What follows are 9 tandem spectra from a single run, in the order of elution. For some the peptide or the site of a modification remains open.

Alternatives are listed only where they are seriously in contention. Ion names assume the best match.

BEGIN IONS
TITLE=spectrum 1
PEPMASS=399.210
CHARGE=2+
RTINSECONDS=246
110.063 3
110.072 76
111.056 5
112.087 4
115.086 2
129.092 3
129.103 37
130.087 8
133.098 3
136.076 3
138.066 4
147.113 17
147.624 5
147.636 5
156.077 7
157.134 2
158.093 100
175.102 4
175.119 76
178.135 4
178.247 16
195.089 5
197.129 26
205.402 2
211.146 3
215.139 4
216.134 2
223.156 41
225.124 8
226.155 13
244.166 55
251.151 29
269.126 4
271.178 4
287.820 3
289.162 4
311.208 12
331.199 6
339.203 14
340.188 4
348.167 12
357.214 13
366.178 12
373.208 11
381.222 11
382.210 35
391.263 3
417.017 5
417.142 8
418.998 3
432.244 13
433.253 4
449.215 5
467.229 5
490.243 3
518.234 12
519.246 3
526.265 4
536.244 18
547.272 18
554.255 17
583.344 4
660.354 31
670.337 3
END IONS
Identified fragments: 147.113 y1 +K | 244.166 y2 +P | 331.199 y3 +S | 432.244 y4 +T | 547.272 y5 +D | 660.354 y6 +I | 251.151 b2 +HI | 366.178 b3 +D | 467.229 b4 +T | 554.255 b5 +S | 129.103 y1-H2O | 130.087 y1-NH3 | 226.155 y2-H2O | 348.167 b3-H2O | 449.215 b4-H2O | 536.244 b5-H2O | 223.156 a2 | 526.265 a5 | 110.072 immonium H
Best hit: HIDTSPK
Posterior probability: 99%
Mods: none
Cleavages seen: 6 of 6
Measured neutral mass: 796.405 Da
Residues whose order the peaks leave open: none

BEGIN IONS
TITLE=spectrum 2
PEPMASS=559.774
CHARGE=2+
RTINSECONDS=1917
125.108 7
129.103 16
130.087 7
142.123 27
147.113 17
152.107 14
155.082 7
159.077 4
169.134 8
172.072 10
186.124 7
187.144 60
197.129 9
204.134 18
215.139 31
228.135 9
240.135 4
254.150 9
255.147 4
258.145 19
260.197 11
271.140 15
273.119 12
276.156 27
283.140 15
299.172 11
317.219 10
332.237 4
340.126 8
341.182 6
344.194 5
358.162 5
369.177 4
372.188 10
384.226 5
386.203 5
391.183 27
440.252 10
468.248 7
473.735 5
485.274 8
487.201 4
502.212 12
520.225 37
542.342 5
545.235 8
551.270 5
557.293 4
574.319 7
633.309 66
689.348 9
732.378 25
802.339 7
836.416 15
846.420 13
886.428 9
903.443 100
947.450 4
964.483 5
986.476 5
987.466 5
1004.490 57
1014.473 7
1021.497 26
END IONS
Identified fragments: 147.113 y1 +K | 204.134 y2 +G | 317.219 y3 +I | 574.319 y5 +QE | 689.348 y6 +D | 836.416 y7 +F | 964.483 y8 +Q | 1021.497 y9 +G | 155.082 b2 +PG | 283.140 b3 +Q | 545.235 b5 +FD | 802.339 b7 +QE | 129.103 y1-H2O | 130.087 y1-NH3 | 186.124 y2-H2O | 557.293 y5-NH3 | 947.450 y8-NH3 | 473.735 y8-H2O²⁺ | 255.147 a3 | 551.270 p-NH3²⁺
Best hit: PGQFDQEIGK
Posterior probability: 90%
Mods: none
Cleavages seen: 8 of 9
Measured neutral mass: 1117.533 Da
Residues whose order the peaks leave open: Q6-E7

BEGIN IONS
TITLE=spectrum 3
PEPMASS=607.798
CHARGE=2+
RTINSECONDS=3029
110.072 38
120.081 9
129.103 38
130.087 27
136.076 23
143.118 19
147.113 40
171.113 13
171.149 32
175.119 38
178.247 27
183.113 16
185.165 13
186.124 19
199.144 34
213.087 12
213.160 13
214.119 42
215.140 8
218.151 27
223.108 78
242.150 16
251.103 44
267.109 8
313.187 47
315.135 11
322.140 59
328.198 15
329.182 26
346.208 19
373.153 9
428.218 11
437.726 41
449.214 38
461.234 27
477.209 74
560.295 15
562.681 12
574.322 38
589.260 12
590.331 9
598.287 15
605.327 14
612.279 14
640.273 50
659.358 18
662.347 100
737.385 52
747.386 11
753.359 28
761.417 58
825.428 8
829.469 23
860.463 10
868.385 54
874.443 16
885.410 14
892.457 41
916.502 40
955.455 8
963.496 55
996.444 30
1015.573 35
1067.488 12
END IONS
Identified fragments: 175.119 y1 +R | 605.327 y5 | 662.347 y6 +G | 761.417 y7 +V | 892.457 y8 +M | 963.496 y9 +A | 251.103 b2 +SY | 322.140 b3 +A | 874.443 y8-H2O | 437.726 y8-H2O²⁺ | 223.108 a2 | 136.076 immonium Y
Best hit: SYAMVGSLTER at M+1
Posterior probability: 99%
Mods: none
Cleavages seen: 6 of 10
Measured neutral mass: 1213.581 Da (M+1 peak)
Residues whose order the peaks leave open: S1-Y2, S7-E10

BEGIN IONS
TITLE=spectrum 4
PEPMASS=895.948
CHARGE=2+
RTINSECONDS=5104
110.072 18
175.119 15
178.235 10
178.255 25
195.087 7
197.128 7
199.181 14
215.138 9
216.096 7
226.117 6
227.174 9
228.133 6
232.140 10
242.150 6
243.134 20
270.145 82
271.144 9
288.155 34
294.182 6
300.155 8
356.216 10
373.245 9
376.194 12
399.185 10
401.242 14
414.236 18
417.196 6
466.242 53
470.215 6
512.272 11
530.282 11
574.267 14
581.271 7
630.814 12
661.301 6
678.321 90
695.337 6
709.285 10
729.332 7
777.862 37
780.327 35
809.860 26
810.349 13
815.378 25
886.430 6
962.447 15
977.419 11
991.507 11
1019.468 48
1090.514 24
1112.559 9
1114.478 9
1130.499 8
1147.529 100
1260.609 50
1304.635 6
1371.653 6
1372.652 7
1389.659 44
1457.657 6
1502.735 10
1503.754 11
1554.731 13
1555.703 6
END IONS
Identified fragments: 175.119 y1 +R | 232.140 y2 +G | 466.242 y4 +FS | 581.271 y5 +D | 678.321 y6 +P | 815.378 y7 +H | 962.447 y8 +F | 1019.468 y9 +G | 1090.514 y10 +A | 1147.529 y11 +G | 574.267 y11²⁺ | 1260.609 y12 +L | 630.814 y12²⁺ | 1389.659 y13 +E | 695.337 y13²⁺ | 1502.735 y14 +I | 288.155 b3 +SSL | 401.242 b4 +I | 530.282 b5 +E | 1112.559 b11 | 661.301 y6-NH3 | 1130.499 y11-NH3 | 1371.653 y13-H2O | 270.145 b3-H2O | 512.272 b5-H2O | 373.245 a4 | 886.430 p-H2O²⁺ | 199.181 int. LI-CO | 215.138 int. IE-CO | 227.174 int. LI | 242.150 int. LGA | 243.134 int. IE | 300.155 int. ELG | 356.216 int. LIE | 110.072 immonium H | 1372.652 y13-H2O M+1
Best hit: SSLIELGAGFHPDFSGR at M+1
Posterior probability: 99%
Mods: none
Cleavages seen: 13 of 16
Measured neutral mass: 1789.881 Da (M+1 peak)
Residues whose order the peaks leave open: S1-L3, F14-S15

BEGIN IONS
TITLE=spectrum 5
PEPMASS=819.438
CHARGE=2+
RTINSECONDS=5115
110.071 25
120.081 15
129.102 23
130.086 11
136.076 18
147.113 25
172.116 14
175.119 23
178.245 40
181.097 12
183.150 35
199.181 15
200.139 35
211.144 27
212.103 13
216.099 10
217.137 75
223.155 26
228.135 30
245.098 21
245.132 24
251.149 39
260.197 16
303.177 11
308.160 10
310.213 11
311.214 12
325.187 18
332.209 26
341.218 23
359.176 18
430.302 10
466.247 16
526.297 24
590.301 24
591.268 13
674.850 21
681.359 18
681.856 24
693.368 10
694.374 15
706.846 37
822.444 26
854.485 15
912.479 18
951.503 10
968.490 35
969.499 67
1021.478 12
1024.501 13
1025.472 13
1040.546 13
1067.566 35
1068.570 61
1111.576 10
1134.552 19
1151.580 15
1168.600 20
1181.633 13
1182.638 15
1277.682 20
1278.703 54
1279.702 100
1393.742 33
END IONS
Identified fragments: 175.119 y1 +R | 303.177 y2 +Q | 466.247 y3 +Y | 693.368 y5 +QV | 968.490 y7 +FQ | 1067.566 y8 +V | 1277.682 y10 +PI | 245.132 b2 +MI | 359.176 b3 +N | 217.137 a2 | 120.081 immonium F | 136.076 immonium Y | 694.374 y5 M+1 | 969.499 y7 M+1 | 1068.570 y8 M+1
Best hit: MINPIVFQQVYQR at M+2
Posterior probability: 99%
Mods: none
Cleavages seen: 8 of 12
Measured neutral mass: 1636.861 Da (M+2 peak)
Residues whose order the peaks leave open: M1-I2, P4-I5, F7-Q8, Q9-V10

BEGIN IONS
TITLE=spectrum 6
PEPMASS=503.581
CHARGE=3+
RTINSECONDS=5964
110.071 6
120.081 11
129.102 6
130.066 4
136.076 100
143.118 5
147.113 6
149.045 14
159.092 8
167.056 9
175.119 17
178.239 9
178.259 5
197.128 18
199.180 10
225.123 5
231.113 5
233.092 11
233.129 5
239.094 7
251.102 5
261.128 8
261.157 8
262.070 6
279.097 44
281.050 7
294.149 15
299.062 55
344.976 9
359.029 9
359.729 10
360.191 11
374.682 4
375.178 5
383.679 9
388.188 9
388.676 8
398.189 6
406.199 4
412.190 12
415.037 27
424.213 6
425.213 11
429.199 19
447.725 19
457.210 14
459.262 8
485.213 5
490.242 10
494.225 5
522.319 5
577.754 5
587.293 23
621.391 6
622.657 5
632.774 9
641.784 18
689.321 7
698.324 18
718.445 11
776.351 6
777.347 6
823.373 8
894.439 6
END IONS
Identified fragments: 175.119 y1 +R | 490.242 y3 +WE | 587.293 y4 +P | 294.149 y4²⁺ | 577.754 y9²⁺ | 641.784 y10²⁺ +Q | 698.324 y11²⁺ +L | 823.373 b7 | 632.774 y10-H2O²⁺ | 689.321 y11-H2O²⁺ | 199.180 a2 | 159.092 immonium W
Best hit: LLQLMEGVPWER, carrying a calcium ion in place of two protons (+37.947 Da) at an undetermined site
Posterior probability: 90%
Measured neutral mass: 1507.721 Da

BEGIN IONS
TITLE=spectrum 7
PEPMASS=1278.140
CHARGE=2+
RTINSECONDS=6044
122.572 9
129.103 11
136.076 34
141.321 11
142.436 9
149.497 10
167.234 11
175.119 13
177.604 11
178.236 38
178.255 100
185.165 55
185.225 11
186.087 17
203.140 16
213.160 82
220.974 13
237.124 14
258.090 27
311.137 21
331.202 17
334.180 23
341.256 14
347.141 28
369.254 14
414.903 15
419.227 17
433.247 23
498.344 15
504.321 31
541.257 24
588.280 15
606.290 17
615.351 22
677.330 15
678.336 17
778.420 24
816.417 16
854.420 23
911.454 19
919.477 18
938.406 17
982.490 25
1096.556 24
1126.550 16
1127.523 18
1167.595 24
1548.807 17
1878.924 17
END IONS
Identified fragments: 203.140 y2 +AL | 334.180 y3 +M | 606.290 y6 +QGS | 677.330 y7 +A | 213.160 b2 +IV | 369.254 b4 +VG | 911.454 b8 | 588.280 y6-H2O | 615.351 b6-H2O | 778.420 b7-H2O | 185.165 a2 | 341.256 a4 | 347.141 int. GSMA | 419.227 int. VVGY | 136.076 immonium Y
Best hit: IVVGYTYDGKPVTAGDLEAQGSMAL
Posterior probability: 90%
Mods: none
Cleavages seen: 7 of 24
Measured neutral mass: 2554.265 Da
Residues whose order the peaks leave open: I1-V2, V3-G4, Y5-D8, G9-E18, Q20-S22, A24-L25

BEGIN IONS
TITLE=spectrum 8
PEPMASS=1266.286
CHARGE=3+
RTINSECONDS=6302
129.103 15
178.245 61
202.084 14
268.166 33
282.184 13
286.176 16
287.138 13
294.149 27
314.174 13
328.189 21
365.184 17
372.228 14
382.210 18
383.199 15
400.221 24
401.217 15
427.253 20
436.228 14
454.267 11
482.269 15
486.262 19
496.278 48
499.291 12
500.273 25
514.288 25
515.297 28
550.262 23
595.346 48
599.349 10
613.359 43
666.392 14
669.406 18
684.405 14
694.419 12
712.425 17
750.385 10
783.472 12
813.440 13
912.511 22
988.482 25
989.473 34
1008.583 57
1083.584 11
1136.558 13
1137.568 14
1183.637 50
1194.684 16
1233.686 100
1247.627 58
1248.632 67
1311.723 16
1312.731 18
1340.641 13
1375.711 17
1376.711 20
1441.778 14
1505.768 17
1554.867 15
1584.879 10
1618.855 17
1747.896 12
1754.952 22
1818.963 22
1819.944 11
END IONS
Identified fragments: 669.406 y7 | 1008.583 y10 +PEL | 1194.684 y12 +SV | 1584.879 y16 | 202.084 b2 +SN | 496.278 y10-NH3²⁺
Best hit: SNYPLAMYEAGLAEGESAYGHGGYISVPELPAGVAVR at M+1
Posterior probability: 60%
Alternatives: something else (prob. 40%)
Measured neutral mass: 3795.836 Da (M+1 peak)

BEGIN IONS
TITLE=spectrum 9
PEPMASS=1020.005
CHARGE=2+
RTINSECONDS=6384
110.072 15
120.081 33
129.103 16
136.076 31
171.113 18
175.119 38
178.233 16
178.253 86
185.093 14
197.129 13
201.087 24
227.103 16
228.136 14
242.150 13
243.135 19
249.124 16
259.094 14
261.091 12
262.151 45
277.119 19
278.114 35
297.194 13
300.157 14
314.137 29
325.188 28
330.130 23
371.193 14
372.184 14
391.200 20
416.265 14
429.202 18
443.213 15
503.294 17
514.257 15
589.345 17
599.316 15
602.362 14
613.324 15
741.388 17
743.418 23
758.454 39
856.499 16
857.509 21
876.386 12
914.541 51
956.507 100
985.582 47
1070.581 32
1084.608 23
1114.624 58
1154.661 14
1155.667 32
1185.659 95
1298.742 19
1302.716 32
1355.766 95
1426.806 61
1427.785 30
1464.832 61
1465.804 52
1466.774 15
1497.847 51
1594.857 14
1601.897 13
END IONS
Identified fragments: 175.119 y1 +R | 743.418 y7 | 856.499 y8 +I | 1084.608 y10 +N[Deamidated]L | 1155.667 y11 +A | 1302.716 y12 +F | 1465.804 y13 +Y | 185.093 b2 +SP | 314.137 b3 +E | 120.081 immonium F | 136.076 immonium Y
Best hit: SPEMEYFAN[Deamidated]LIGVQVQGR
Posterior probability: 95%
Mods: deamidation on N9
Cleavages seen: 9 of 17
Measured neutral mass: 2037.995 Da
Residues whose order the peaks leave open: S1-P2, M4-E5, N9-L10, G12-G17

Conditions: The material is from Moorella thermoacetica ATCC 39073. Recorded for this sample: strain: ATCC 39073. Proteolysis was carried out with trypsin. Fragmentation was carried out by HCD, with Orbitrap Fusion Lumos as the instrument.